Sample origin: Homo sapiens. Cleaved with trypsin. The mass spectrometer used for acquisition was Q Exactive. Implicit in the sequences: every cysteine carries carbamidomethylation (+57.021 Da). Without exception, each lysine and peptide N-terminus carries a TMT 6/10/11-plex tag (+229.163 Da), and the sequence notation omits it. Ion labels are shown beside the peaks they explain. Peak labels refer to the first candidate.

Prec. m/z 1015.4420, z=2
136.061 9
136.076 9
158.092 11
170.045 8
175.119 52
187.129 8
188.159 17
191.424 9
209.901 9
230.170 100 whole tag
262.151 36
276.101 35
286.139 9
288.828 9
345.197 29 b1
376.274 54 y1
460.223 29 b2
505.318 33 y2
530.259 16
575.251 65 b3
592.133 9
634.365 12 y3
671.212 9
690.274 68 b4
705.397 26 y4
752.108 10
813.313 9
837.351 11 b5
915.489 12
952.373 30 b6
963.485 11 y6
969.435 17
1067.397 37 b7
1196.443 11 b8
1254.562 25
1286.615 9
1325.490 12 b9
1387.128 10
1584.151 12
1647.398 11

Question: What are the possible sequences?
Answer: DDDDFDDEEAEEK (very strong)

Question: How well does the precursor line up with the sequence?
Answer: That is an error of +0.2 ppm, since the calculated m/z is 1015.4418.

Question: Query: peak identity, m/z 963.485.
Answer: m/z 963.485 represents y6, namely the last 6 residues (EEAEEK), charge 1+.

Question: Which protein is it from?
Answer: Nucleophosmin (NPM1, P06748), residues 177 to 189.

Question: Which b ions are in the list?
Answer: b1, b2, b3, b4, b5, b6, b7, b8 and b9.